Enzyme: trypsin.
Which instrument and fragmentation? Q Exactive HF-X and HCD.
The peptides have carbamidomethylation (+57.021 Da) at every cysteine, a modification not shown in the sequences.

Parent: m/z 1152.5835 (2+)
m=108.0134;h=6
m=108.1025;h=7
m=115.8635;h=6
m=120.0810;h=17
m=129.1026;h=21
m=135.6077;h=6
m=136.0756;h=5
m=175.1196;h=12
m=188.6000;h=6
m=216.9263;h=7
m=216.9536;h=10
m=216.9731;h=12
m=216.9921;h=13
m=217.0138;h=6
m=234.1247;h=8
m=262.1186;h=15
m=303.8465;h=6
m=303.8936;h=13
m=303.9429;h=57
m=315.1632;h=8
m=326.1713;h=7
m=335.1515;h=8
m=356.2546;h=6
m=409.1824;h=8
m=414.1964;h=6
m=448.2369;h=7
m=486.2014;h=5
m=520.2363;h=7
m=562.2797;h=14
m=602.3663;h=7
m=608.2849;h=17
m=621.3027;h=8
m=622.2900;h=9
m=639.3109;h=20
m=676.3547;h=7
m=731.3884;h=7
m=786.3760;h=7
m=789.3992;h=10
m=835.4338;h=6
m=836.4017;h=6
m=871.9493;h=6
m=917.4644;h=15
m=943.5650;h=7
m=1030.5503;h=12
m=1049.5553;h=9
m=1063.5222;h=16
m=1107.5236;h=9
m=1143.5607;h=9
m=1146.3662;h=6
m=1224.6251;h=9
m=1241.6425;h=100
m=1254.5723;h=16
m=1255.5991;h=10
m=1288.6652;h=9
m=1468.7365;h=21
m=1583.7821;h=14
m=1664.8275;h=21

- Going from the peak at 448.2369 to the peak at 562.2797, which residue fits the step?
  The separation is 114.0428, consistent with asparagine (N) at residue mass 114.0429.

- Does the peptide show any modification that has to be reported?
  No modifications to list.

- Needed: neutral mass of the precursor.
  2303.152 Da, obtained as 2 × (m/z − 1.00728).

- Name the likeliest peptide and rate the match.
  NFFQALDNLPNLQNLNICR
Estimated confidence: confident

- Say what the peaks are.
  y1 at 175.1196, y2 at 335.1515, y3 at 448.2369, y4 at 562.2797, y6 at 789.3992, y7 at 917.4644, y8 at 1030.5503, y10 at 1241.6425, y13 at 1583.7821, b2 at 262.1186, b3 at 409.1824, b5 at 608.2849, b7 at 836.4017, b9 at 1063.5222, y10-NH3 at 1224.6251, a2 at 234.1247, parent-H2O^2+ at 1143.5607, int(ALDN) at 414.1964, F immonium at 120.0810